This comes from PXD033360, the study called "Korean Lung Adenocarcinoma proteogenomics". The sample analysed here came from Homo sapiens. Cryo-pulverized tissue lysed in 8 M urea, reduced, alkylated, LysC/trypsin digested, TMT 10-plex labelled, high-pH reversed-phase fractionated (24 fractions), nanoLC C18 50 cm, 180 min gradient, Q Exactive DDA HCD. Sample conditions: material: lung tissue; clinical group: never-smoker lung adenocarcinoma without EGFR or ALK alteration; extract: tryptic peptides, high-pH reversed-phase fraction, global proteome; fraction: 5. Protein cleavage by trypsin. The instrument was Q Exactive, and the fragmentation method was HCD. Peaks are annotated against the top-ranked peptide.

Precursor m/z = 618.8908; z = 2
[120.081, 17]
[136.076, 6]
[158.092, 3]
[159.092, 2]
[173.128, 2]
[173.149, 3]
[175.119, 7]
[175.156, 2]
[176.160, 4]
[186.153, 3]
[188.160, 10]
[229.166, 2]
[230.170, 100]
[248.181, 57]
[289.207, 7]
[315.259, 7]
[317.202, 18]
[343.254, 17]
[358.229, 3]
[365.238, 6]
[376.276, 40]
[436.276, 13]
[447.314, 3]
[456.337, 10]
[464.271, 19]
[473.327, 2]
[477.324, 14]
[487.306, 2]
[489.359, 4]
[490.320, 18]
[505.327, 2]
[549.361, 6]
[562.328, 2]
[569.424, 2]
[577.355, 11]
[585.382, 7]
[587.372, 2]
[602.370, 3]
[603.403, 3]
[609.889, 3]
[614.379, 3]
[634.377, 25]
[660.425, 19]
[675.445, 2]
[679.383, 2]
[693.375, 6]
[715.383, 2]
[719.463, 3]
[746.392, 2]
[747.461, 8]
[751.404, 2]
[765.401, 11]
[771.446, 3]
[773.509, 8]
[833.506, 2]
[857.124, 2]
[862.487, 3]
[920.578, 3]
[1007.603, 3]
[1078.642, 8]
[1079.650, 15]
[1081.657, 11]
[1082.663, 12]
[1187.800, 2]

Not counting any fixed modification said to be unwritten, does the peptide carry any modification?
Yes, it bears a TMT 6/10/11-plex tag on the N-terminus and a TMT 6/10/11-plex tag on K7.

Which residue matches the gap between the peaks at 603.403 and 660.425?
Taking the difference yields 57.022, in agreement with glycine (G), residue mass 57.021.

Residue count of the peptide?
Residues: 7.

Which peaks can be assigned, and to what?
| m/z | ion |
|---|---|
| 120.081 | Imm-F |
| 230.170 | cleaved tag |
| 289.207 | a(1) |
| 317.202 | b(1) |
| 376.276 | y(1) |
| 436.276 | a(2) |
| 464.271 | b(2) |
| 490.320 | y(2) |
| 549.361 | a(3) |
| 577.355 | b(3) |
| 603.403 | y(3) |
| 609.889 | precursor-H2O++ |
| 634.377 | b(4) |
| 660.425 | y(4) |
| 719.463 | a(5) |
| 747.461 | b(5) |
| 773.509 | y(5) |
| 920.578 | y(6) |

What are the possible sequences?
[TMT6plex]-SFLGINK[TMT6plex], probability 0.99

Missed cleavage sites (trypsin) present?
Missed sites: 0.

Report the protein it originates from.
Phosphatidylinositol 4,5-bisphosphate 3-kinase catalytic subunit gamma isoform (PIK3CG, P48736), residues 974 to 980.